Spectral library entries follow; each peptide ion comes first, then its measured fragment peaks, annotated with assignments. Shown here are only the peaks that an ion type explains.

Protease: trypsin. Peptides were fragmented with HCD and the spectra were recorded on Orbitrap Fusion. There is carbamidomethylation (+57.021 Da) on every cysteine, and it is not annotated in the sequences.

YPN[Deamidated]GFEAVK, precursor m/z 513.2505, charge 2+
120.0806 22 Imm-F
129.1021 26 y1-H2O
130.0861 17 y1-NH3
136.0755 80 Imm-Y
147.1125 39 y1
233.1281 13 a2
246.1809 11 y2
431.7183 100 y8²⁺
650.3484 16 y6
765.3761 49 y7
862.4277 31 y8
Probability correct: 99%

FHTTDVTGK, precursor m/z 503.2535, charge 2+
110.0714 18 Imm-H
120.0807 15 Imm-F
129.1022 49 y1-H2O
130.0862 13 y1-NH3
147.1127 34 y1
201.1233 14 internal-VT
204.1343 28 y2
257.1397 22 a2
285.1348 100 b2
305.1820 21 y3
404.2506 24 y4
420.7146 40 y8-H2O²⁺
429.7200 48 y8²⁺
494.2489 52 parent-H2O²⁺
620.3261 14 y6
721.3730 73 y7
Probability correct: 99%